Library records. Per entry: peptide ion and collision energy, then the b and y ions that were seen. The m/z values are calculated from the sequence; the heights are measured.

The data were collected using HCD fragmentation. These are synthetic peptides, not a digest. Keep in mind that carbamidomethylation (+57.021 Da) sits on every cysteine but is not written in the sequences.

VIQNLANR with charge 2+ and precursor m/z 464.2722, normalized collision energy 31
175.119 100.00 [y(1)]; 715.385 92.77 [y(6)]; 587.326 36.84 [y(5)]; 360.199 24.34 [y(3)]; 213.160 15.44 [b(2)];
289.162 15.25 [y(2)]; 828.469 12.55 [y(7)]; 473.283 10.50 [y(4)]; 341.218 6.31 [b(3)]; 455.261 2.78 [b(4)];
414.738 2.69 [y(7)++]; 358.196 2.49 [y(6)++]; 237.145 0.60 [y(4)++]; 639.382 0.30 [b(6)]

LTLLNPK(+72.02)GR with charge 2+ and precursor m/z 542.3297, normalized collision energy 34
643.352 100.00 [y(5)]; 529.309 96.09 [y(4)]; 756.436 76.61 [y(6)]; 869.520 64.65 [y(7)]; 215.139 30.79 [b(2)];
970.568 21.79 [y(8)]; 328.223 9.59 [b(3)]; 175.119 6.88 [y(1)]; 232.140 6.22 [y(2)]; 265.158 5.73 [y(4)++];
322.180 3.50 [y(5)++]; 432.257 2.81 [y(3)]; 441.307 1.99 [b(4)]; 378.722 1.06 [y(6)++]; 555.350 0.88 [b(5)];
435.264 0.87 [y(7)++]

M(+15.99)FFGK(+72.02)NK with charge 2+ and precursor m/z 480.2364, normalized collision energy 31
665.362 100.00 [y(5)]; 518.293 96.39 [y(4)]; 147.113 40.77 [y(1)]; 295.111 27.93 [b(2)]; 261.156 25.71 [y(2)];
812.430 23.45 [y(6)]; 461.272 12.27 [y(3)]; 442.180 10.99 [b(3)]; 407.184 5.15 [b(6)++]; 333.184 2.78 [y(5)++];
406.719 2.67 [y(6)++]